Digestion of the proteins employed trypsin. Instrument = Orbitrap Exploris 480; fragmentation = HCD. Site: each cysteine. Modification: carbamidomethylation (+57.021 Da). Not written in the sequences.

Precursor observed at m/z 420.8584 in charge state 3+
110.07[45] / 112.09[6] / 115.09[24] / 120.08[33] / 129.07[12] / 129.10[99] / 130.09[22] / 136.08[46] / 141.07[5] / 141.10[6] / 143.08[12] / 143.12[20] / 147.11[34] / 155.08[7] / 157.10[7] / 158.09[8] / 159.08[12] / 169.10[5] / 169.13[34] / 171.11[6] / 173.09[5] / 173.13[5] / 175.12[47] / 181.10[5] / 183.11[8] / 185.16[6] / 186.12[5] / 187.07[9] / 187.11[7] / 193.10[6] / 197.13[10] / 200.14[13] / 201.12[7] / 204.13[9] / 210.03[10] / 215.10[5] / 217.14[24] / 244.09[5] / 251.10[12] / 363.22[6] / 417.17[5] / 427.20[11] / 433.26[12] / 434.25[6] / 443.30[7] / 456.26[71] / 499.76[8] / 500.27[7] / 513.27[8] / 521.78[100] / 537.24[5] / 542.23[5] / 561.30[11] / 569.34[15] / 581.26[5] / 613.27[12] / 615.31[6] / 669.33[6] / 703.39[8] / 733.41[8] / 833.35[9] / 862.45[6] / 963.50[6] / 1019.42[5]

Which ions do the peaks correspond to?
110.07	H immonium
112.09	R-NH3 immonium
115.09	a2
136.08	Y immonium
143.08	b2
158.09	y1-NH3
175.12	y1
244.09	DAG internal
427.20	y3
542.23	y4
613.27	y5
833.35	y7
1019.42	y9

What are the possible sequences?
AAVDAGYADHDR (prob. 99%)

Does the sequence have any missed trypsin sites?
No site was missed.

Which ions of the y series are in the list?
y1, y3, y4, y5, y7 and y9.